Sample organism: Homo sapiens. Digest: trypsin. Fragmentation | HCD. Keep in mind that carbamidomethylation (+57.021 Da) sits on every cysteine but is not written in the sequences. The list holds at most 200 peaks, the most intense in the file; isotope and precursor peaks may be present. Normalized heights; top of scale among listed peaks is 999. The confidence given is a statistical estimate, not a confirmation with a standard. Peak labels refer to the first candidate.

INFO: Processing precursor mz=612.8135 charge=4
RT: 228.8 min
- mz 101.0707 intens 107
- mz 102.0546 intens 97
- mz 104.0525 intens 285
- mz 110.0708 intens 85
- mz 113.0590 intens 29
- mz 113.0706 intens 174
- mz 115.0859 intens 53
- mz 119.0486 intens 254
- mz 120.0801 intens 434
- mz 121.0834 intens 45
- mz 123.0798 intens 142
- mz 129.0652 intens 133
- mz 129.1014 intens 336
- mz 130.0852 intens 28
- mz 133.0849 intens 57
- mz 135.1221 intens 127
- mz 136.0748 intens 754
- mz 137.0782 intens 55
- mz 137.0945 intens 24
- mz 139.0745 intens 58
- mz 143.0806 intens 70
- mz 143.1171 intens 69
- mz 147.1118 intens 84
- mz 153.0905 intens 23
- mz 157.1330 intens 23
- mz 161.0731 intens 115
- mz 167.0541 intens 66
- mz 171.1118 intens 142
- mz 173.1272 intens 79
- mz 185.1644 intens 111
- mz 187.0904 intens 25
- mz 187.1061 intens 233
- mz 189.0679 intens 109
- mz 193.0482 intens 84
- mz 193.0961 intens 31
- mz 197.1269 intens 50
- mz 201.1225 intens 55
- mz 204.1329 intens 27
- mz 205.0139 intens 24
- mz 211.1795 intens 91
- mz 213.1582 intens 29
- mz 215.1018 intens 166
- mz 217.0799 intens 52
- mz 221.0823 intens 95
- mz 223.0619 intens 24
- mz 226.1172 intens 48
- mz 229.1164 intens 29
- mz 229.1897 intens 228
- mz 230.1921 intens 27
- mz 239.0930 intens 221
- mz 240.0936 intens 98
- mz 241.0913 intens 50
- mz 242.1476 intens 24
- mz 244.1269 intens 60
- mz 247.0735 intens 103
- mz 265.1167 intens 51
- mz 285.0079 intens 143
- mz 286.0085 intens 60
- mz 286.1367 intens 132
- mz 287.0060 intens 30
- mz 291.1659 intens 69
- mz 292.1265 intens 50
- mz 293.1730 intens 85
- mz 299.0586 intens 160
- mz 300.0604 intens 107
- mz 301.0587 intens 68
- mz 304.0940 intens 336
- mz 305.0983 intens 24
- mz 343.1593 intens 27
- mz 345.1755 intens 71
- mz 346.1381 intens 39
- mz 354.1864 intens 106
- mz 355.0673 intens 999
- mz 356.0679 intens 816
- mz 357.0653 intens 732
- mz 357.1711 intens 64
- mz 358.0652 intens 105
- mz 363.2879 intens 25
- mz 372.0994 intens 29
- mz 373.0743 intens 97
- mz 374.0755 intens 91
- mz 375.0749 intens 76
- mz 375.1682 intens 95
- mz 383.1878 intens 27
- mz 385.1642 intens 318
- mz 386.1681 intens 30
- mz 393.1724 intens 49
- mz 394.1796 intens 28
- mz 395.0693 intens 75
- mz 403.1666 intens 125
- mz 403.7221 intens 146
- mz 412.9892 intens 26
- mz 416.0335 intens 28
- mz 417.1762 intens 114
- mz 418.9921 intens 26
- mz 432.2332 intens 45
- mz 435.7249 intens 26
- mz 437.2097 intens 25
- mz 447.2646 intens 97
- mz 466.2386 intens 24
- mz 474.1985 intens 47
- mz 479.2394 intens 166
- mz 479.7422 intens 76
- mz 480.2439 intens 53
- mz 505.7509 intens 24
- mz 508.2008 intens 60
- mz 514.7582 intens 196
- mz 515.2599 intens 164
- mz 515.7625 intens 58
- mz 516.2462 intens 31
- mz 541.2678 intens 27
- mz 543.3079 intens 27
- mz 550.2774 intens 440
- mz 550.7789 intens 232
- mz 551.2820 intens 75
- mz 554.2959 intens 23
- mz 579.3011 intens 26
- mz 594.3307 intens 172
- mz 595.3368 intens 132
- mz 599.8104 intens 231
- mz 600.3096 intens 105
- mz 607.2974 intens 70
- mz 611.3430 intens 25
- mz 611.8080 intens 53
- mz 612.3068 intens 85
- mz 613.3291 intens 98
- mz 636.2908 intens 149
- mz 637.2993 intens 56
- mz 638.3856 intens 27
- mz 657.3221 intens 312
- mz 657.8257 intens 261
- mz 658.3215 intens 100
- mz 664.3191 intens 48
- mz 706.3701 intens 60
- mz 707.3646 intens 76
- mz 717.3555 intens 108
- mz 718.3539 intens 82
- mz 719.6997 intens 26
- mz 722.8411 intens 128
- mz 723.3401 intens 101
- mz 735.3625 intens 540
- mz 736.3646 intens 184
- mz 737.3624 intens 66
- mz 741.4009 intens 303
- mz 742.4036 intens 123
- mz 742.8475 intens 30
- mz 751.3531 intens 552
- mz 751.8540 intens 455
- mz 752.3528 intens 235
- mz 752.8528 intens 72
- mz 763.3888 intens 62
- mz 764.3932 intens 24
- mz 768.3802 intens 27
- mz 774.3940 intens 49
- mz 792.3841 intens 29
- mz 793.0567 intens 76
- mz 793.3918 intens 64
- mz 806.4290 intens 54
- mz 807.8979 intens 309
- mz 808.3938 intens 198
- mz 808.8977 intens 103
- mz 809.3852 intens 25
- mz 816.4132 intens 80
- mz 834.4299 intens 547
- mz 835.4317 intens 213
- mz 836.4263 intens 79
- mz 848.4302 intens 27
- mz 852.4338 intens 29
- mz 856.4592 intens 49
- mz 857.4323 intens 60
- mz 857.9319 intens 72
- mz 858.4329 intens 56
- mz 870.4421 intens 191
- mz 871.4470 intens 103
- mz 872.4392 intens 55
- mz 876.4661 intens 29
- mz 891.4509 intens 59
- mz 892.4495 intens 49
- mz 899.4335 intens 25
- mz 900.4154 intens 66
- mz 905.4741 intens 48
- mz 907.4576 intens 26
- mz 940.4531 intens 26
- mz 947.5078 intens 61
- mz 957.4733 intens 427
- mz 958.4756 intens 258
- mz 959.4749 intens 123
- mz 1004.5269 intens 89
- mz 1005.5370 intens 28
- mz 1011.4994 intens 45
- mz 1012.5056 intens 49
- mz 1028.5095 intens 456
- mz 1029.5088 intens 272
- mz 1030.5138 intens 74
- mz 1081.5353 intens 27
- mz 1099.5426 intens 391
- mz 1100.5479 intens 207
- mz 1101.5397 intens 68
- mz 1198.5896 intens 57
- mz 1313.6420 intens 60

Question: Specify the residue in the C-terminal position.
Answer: K, that is, lysine.

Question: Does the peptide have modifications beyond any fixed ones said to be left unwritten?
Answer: The answer is no.

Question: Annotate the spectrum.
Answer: a2 at 101.07, E immonium at 102.05, M immonium at 104.05, int. AA-CO at 115.09, F immonium at 120.08, F immonium M+1 at 121.08, b2 at 129.07, y1-H2O at 129.10, y1-NH3 at 130.09, Y immonium at 136.07, Y immonium M+1 at 137.08, int. AA at 143.08, int. IG-CO at 143.12, y1 at 147.11, int. GM-CO at 161.07, int. IG at 171.11, int. VI-CO at 185.16, y2-NH3 at 187.11, int. GM at 189.07, y2 at 204.13, int. VI at 213.16, int. DV at 215.10, int. TD at 217.08, int. VAA at 242.15, int. DK at 244.13, int. MD at 247.07, int. YT at 265.12, int. DVA at 286.14, y3 at 291.17, b3 at 292.13, int. GMD at 304.09, int. GMD M+1 at 305.10, int. TDK at 345.18, int. MDV at 346.14, b4-H2O at 375.17, b4 at 393.17, b4 M+1 at 394.18, int. IGMD at 417.18, y7^2+ at 435.72, y4 at 447.26, y8^2+ at 479.24, y8^2+ M+1 at 479.74, y8^2+ M+2 at 480.24, y9-H2O^2+ at 505.75, b5 at 508.20, y9^2+ at 514.76, y9^2+ M+1 at 515.26, y9^2+ M+2 at 515.76, y10-H2O^2+ at 541.27, y10^2+ at 550.28, y10^2+ M+1 at 550.78, y10^2+ M+2 at 551.28, y5 at 594.33, y5 M+1 at 595.34, y11^2+ at 599.81, y11^2+ M+1 at 600.31, b6 at 636.29, b6 M+1 at 637.30, y12^2+ at 657.32, y12^2+ M+1 at 657.83, y12^2+ M+2 at 658.32, a7 at 707.36, b7-H2O at 717.36, b7-H2O M+1 at 718.35, y20^3+ at 719.70, y13^2+ at 722.84, y13^2+ M+1 at 723.34, b7 at 735.36, b7 M+1 at 736.36, b7 M+2 at 737.36, y6 at 741.40, y6 M+1 at 742.40, y14-NH3^2+ at 742.85, y14^2+ at 751.35, y14^2+ M+1 at 751.85, y14^2+ M+2 at 752.35, y14^2+ M+3 at 752.85, y22^3+ at 793.06, y22^3+ M+1 at 793.39, y15^2+ at 807.90, y15^2+ M+1 at 808.39, y15^2+ M+2 at 808.90, b8-H2O at 816.41, b8 at 834.43, b8 M+1 at 835.43, y16-H2O^2+ at 848.43, y7-H2O at 852.43, y16^2+ at 857.43, y16^2+ M+1 at 857.93, y16^2+ M+2 at 858.43, y7 at 870.44, y7 M+1 at 871.45, y8-NH3 at 940.45, b9 at 947.51, y8 at 957.47, y8 M+1 at 958.48, y8 M+2 at 959.47, b10 at 1004.53, b10 M+1 at 1005.54, y9 at 1028.51, y9 M+1 at 1029.51, y9 M+2 at 1030.51, y10-H2O at 1081.54, y10 at 1099.54, y10 M+1 at 1100.55, y12 at 1313.64

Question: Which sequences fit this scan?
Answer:
#1 AGYTDKVVIGMDVAASEFFRSGK (confidence 99%)

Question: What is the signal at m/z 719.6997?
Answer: m/z: 719.6997 | Ion: y20^3+ | Description: the last 20 residues (TDKVVIGMDVAASEFFRSGK), charge 3+